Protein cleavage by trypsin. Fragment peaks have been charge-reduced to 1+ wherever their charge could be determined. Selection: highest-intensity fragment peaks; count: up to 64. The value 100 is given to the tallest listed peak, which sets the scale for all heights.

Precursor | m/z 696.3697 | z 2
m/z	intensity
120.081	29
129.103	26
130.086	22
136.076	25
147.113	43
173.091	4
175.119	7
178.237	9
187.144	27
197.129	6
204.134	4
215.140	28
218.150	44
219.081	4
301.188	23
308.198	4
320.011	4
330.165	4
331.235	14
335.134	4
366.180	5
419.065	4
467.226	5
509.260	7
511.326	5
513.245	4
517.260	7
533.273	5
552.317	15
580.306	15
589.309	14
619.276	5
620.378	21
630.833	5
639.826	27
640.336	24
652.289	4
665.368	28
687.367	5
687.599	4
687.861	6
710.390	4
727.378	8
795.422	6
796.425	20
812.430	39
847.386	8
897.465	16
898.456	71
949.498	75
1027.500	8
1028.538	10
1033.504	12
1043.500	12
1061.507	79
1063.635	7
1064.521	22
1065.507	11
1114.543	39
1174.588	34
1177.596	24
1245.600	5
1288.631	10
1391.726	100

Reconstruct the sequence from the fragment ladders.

The uncharged mass of the precursor at m/z 696.3697 (2+) is 1390.725 Da.

Reading the y ions from the C-terminus, with water plus a proton (19.018) as the start:
y1 147.113: +128.095 = K
y2 218.150: +71.037 = A
y3 331.235: +113.085 = L/I
y(n) 665.368: +334.133 = residues left unassigned
y(n) 812.430: +147.062 = F
y(n) 949.498: +137.068 = H
y(n) 1064.521: +115.023 = tentatively D
y(n) 1177.596: +113.075 = L/I
What is left from the last y ion to MH+: 214.14 = maybe L/I + T; order not shown

b ladder from the N-terminus, baseline proton = 1.007:
b2 215.140: +214.133 = maybe L/I + T; order not shown
b(n) 580.306: +365.166 = residues left unassigned
b(n) 727.378: +147.072 = F
b(n) 898.456: +171.078 = maybe G + N; order not shown
b(n) 1061.507: +163.051 = Y
b(n) 1174.588: +113.081 = L/I
Between the last b ion and the whole peptide (MH+ - H2O): 199.13 = maybe A + K; order not shown

Combined: <gap 214.133>L<gap 115.023>HF<gap 171.078>YLAK. These steps give only the mass of each gap. L stands for leucine or isoleucine, which have the same mass.

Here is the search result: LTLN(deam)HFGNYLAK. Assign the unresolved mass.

Gap 214.133 -> LT (214.132)
Gap 115.023 -> N(deam) (115.027)
Gap 171.078 -> GN (171.064)
Calculated mass 1390.725 Da; observed 1390.725 Da.

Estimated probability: 0.99
Assignments:
immonium F	120.081
y1-H2O	129.103
y1-NH3	130.086
immonium Y	136.076
y1	147.113
a2	187.144
b2-H2O	197.129
b2	215.140
y2	218.150
int. TLN(deam)	330.165
y3	331.235
int. GNY	335.134
int. LN(deam)H	366.180
int. TLN(deam)H	467.226
int. LN(deam)HF	513.245
a5	552.317
b5	580.306
y10^2	589.309
y11-H2O^2	630.833
y11^2	639.826
y6	665.368
parent-H2O^2	687.367
parent-NH3^2	687.861
b6	727.378
y7	812.430
b8	898.456
y8	949.498
b9-H2O	1043.500
b9	1061.507
y9	1064.521
b10	1174.588
y10	1177.596
parent	1391.726